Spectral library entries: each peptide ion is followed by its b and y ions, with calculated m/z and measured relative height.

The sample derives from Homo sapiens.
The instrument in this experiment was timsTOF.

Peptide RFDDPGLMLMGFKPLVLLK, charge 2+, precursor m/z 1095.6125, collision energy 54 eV
```
1233.575 Th, 44 (b(11))
1176.554 Th, 56 (b(10))
801.389 Th, 53 (b(7))
688.305 Th, 46 (b(6))
682.486 Th, 36 (y(6))
534.231 Th, 63 (b(4))
373.281 Th, 100 (y(3))
```

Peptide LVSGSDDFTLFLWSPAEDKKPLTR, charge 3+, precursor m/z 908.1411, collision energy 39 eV
```
1305.166 Th, 59 (y(23)++)
1295.652 Th, 56 (b(12))
1255.632 Th, 46 (y(22)++)
1212.116 Th, 41 (y(21)++)
1183.605 Th, 21 (y(20)++)
1182.568 Th, 8 (b(11))
1154.653 Th, 34 (y(10))
1140.089 Th, 52 (y(19)++)
1025.062 Th, 61 (y(17)++)
986.563 Th, 25 (y(8))
951.528 Th, 32 (y(16)++)
901.004 Th, 67 (y(15)++)
857.520 Th, 17 (y(7))
844.462 Th, 100 (y(14)++)
821.368 Th, 51 (b(8))
770.928 Th, 78 (y(13)++)
742.493 Th, 8 (y(6))
714.386 Th, 38 (y(12)++)
674.299 Th, 37 (b(7))
621.346 Th, 70 (y(11)++)
614.398 Th, 41 (y(5))
577.830 Th, 88 (y(10)++)
559.272 Th, 48 (b(6))
486.303 Th, 70 (y(4))
371.750 Th, 50 (y(6)++)
```

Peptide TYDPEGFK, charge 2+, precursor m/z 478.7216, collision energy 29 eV
```
855.388 Th, 35 (y(7))
810.330 Th, 44 (b(7))
692.325 Th, 98 (y(6))
577.298 Th, 100 (y(5))
480.245 Th, 46 (y(4))
380.145 Th, 37 (b(3))
351.203 Th, 31 (y(3))
265.118 Th, 55 (b(2))
```